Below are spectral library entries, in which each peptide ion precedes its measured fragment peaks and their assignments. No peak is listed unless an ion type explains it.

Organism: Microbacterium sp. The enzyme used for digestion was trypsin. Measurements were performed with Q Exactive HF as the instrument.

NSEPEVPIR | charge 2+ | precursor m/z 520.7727
72.082 30 imm. V
84.045 26 imm. E-H2O
86.097 57 imm. L/I
87.056 10 a1
102.055 39 imm. E
174.088 7 a2
175.120 39 y1
184.072 11 b2-H2O
185.056 8 b2-NH3
202.082 42 b2
313.115 8 b3-H2O
385.258 39 y3
484.324 11 y4
613.373 8 y5
710.421 100 y6
839.468 9 y7
Assignment confidence: 99%

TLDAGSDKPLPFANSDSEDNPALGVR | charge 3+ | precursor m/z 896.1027
186.087 3 AN internal
187.071 3 DA internal
187.144 100 a2
202.083 4 NS internal
211.144 1 PL internal
215.139 26 b2
217.133 8 PF-CO internal
244.094 1 DAG internal
244.128 2 DK internal
245.128 7 PF internal
274.187 1 y2
316.165 6 PFA internal
330.165 24 b3
331.124 3 DAGS internal
331.208 27 y3
339.240 2 KPL internal
401.202 4 b4
430.208 3 PFAN internal
444.292 9 y4
446.153 3 SEDN internal
515.331 3 y5
612.381 28 y6
632.265 3 PFANSD internal
660.282 2 b7
726.425 23 y7
841.452 16 y8
970.498 11 y9
980.504 1 b10-H2O
998.516 13 b10
1057.526 21 y10
1172.552 16 y11
1259.586 11 y12
1313.671 3 b13
1314.668 4 b13 isotope
1356.608 3 y13-NH3
1373.625 10 y13
1444.676 5 y14
Assignment confidence: 99%

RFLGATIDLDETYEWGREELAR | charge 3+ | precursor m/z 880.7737
185.128 7 LA internal
229.118 7 ID internal
237.125 6 TY-CO internal
245.077 9 DE internal
246.158 7 y2
265.119 6 TY internal
287.154 7 b2-NH3
359.242 54 y3
417.263 6 b3
488.283 28 y4
617.327 9 y5
646.371 19 b6
759.452 19 b7
769.866 10 y12++
813.423 31 y7-NH3
874.480 100 b8
883.922 7 y14++
987.572 7 b9
999.498 30 y8-NH3
1085.553 8 b10-NH3
1102.593 66 b10
1128.553 24 y9-NH3
1231.638 27 b11
1234.094 7 y21-NH3++
1291.609 8 y10-NH3
1332.670 7 b12
1624.786 27 b14
Assignment confidence: 99%

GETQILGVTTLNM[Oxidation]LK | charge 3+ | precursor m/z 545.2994
129.103 63 y1-H2O
130.087 62 y1-NH3
147.113 16 y1
159.077 81 a2
187.071 100 b2
187.144 12 TL-CO internal
197.129 16 TL-H2O internal
212.104 17 TQ-H2O internal
215.140 11 TL internal
230.113 91 TQ internal
262.086 19 NM[Oxidation] internal
343.196 11 TQI internal
343.236 12 y3-CH4SO
407.233 16 y3
457.277 38 y4-CH4SO
521.275 76 y4
570.362 21 y5-CH4SO
634.361 59 y5
671.408 36 y6-CH4SO
735.407 49 y6
772.455 40 y7-CH4SO
836.458 58 y7
928.548 12 y9-CH4SO
992.549 16 y9
Assignment confidence: 99%